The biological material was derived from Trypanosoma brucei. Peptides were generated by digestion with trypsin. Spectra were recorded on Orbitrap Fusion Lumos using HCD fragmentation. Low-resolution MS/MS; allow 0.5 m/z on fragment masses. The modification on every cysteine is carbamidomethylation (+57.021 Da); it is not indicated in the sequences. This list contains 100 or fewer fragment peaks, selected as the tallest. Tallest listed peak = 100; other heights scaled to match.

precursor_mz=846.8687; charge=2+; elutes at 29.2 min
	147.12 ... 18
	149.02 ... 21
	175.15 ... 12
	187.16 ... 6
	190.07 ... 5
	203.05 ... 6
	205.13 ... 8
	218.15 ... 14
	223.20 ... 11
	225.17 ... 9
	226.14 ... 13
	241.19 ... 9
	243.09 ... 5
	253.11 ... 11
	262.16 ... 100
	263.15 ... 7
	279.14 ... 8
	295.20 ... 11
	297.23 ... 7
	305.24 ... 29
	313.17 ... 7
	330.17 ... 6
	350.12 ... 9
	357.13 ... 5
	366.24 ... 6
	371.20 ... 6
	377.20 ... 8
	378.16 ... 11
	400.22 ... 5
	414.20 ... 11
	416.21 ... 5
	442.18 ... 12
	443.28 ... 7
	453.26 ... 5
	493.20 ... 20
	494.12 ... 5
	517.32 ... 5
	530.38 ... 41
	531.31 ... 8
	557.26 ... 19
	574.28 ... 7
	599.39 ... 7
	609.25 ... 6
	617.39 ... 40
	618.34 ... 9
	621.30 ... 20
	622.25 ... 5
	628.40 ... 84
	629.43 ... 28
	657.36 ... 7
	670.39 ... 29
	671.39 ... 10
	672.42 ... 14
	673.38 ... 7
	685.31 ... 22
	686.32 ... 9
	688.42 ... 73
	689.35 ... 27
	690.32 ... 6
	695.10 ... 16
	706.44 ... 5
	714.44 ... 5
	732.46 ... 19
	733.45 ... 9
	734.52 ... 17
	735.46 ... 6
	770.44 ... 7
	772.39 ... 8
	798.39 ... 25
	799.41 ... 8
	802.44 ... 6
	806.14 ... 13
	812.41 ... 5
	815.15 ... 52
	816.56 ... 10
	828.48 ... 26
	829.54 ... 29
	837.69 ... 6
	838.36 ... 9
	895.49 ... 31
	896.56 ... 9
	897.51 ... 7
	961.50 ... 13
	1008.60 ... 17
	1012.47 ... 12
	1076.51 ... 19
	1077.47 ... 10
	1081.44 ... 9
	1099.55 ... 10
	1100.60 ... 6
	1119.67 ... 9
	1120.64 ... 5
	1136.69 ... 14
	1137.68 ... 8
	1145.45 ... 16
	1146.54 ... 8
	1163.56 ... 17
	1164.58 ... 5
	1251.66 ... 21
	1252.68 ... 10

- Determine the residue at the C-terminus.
  That is lysine (K).

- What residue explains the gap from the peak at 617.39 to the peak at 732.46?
  Measured gap 115.07 versus residue mass 115.03: a match to aspartate (D).

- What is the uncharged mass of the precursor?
  The neutral mass is 1691.723 Da, from (m/z − 1.00728) × 2.

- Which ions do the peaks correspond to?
  y1 = 147.12; b1 = 190.07; y2 = 218.15; y3 or b2 = 305.24; a3 = 414.20; y4-NH3 = 416.21; b3 = 442.18; y5 = 530.38; y5 iso1 = 531.31; b4 = 557.26; y6-H2O = 599.39; y6 = 617.39; y6 iso1 = 618.34; a5 = 657.36; b5 = 685.31; b5 iso1 = 686.32; y12 2+ or b11 2+ = 695.10; y7-H2O = 714.44; y7 = 732.46; y7 iso1 = 733.45; a6 = 770.44; b6 = 798.39; b6 iso1 = 799.41; y8 = 895.49; y8 iso1 = 896.56; b7 = 961.50; y9 = 1008.60; b8 = 1076.51; b8 iso1 = 1077.47; y10 = 1136.69; y10 iso1 = 1137.68; b9-H2O = 1145.45; b9 = 1163.56; b9 iso1 = 1164.58; y11 = 1251.66; y11 iso1 = 1252.68

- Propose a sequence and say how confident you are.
  [+42.0106]-M[+15.9949]DHDQLYDSPQSAK
Confidence in the match: 99%